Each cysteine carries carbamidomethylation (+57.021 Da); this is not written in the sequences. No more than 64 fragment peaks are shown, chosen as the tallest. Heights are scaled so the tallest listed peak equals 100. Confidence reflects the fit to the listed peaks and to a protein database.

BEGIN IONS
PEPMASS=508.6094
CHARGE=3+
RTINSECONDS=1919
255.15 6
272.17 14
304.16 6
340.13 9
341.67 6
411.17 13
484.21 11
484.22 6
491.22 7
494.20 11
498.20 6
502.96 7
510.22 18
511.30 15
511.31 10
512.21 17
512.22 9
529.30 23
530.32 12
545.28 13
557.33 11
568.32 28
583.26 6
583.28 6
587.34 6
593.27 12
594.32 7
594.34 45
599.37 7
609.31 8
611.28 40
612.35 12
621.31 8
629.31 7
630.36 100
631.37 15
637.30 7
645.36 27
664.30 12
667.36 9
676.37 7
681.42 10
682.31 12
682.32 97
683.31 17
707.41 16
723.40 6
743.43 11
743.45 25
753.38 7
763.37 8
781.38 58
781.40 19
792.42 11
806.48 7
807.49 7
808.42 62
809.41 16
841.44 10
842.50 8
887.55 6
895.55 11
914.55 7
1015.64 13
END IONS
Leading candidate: TADSHVAVITSGIPR
Certainty: 99%
PTMs: none; Elemental formula: C65H110N20O22; Cleavages seen: 8 of 14; Organism: Chryseobacterium nematophagum; Residues whose order the peaks leave open: T1-A2, D3-H5, S11-I13, P14-R15
Annotated peaks: y2-NH3 = 255.15; y2 = 272.17; int DSH = 340.13; b5-H2O = 494.20; y5-H2O = 511.30; b5 = 512.21; y5 = 529.30; b6-H2O = 593.27; b6 = 611.28; y6-H2O = 612.35; y6 = 630.36; b7-H2O = 664.30; y13-H2O(2+) = 667.36; y13(2+) = 676.37; b7 = 682.32; y7 = 743.45; b8-H2O = 763.37; b8 = 781.38; y8 = 842.50; y9-H2O = 895.55

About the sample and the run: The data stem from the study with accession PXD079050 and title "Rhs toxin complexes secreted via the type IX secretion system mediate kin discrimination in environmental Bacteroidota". The sample was obtained from Chryseobacterium nematophagum. Digestion was done with trypsin. Data were collected on timsTOF HT.